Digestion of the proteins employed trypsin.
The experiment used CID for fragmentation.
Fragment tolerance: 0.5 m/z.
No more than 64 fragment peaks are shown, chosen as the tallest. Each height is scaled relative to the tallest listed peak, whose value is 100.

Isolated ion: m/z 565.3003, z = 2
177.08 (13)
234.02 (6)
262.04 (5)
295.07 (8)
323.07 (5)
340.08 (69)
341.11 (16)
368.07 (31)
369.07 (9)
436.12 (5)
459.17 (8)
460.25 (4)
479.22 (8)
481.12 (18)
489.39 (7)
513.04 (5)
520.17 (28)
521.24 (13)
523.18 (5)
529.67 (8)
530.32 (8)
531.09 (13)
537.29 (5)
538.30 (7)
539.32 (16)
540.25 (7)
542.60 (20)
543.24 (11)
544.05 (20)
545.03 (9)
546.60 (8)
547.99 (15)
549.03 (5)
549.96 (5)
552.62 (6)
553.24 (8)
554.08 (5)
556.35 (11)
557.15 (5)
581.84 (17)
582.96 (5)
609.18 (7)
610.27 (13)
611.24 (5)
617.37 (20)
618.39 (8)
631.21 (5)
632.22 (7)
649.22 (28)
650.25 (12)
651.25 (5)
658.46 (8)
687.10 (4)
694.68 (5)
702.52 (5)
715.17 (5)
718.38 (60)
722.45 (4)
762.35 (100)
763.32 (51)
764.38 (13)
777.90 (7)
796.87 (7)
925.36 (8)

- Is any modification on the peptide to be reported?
  Yes, modified as follows: carbamidomethylation on the N-terminus.

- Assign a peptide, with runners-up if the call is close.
  [Carbamidomethyl]-FYLEPYLK
Estimated probability: 0.85
Next best: something unlisted (0.15)

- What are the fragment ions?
  177.08 a1, 340.08 a2, 368.07 b2, 369.07 b2 iso1, 481.12 b3, 520.17 y4, 521.24 y4 iso1, 556.35 precursor-H2O 2+, 610.27 b4, 611.24 b4 iso1, 631.21 y5-H2O, 632.22 y5-NH3, 649.22 y5, 650.25 y5 iso1, 762.35 y6, 763.32 y6 iso1, 925.36 y7